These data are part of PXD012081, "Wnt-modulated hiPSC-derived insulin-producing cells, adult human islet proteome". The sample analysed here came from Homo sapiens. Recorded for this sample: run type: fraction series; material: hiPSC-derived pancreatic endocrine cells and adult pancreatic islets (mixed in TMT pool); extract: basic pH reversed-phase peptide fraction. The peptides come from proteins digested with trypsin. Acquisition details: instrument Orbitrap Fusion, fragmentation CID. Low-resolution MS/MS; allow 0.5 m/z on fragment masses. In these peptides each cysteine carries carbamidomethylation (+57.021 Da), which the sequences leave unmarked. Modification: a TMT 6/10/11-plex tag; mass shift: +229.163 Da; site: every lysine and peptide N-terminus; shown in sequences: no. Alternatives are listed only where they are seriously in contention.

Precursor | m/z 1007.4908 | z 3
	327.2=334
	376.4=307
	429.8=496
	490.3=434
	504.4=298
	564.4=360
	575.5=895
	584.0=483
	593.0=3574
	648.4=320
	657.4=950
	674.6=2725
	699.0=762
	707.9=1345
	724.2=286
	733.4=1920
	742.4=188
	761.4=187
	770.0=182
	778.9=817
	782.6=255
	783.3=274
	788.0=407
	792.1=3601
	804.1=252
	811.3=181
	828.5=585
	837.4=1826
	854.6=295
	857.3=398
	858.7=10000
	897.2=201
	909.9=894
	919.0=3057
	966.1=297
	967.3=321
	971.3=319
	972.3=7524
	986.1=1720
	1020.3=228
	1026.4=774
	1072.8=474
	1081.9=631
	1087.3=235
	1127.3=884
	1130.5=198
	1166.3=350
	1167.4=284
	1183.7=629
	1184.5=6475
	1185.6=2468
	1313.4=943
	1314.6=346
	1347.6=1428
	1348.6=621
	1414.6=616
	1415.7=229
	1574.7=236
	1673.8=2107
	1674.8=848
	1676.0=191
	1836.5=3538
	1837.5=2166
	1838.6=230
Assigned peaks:
575.5 → y3
761.4 → y5
858.7 → y6
429.8 → y6++
1087.3 → y8
1347.6 → y10
724.2 → y11++
804.1 → y12++
854.6 → y13++
897.2 → b5
1026.4 → b6
1127.3 → b7
1313.4 → b9
1414.6 → b10
707.9 → b10++
1574.7 → b11
788.0 → b11++
1673.8 → b12
837.4 → b12++
1836.5 → b13
967.3 → b14++
1081.9 → b16++
733.4 → b4-NH3
1166.3 → b8-H2O
778.9 → b11-H2O++
828.5 → b12-H2O++
1072.8 → b16-H2O++
593.0 → y9++ or b8++
657.4 → b9++ or y4-NH3
674.6 → y10++ or y4
909.9 → b13-H2O++ or y14-H2O++
919.0 → b13++ or y14++
1184.5 → b8 or y9
1314.6 → b9 M+1
1348.6 → y10 M+1
1415.7 → b10 M+1
1674.8 → b12 M+1
1837.5 → b13 M+1
Shortlist: {"VFCNM(+15.99)ETGETCVYPTQPSVAQK": "99%"}
Elemental formula: C124[13C]8H208N30[15N]2O42S3; Monoisotopic mass: 3019.4495 Da; Error: +0.4 ppm; Bonds covered: 12 of 21; Protein match: Collagen alpha-1(I) chain (COL1A1, P02452); Species: Homo sapiens; Precursor neutral mass: 3019.451 Da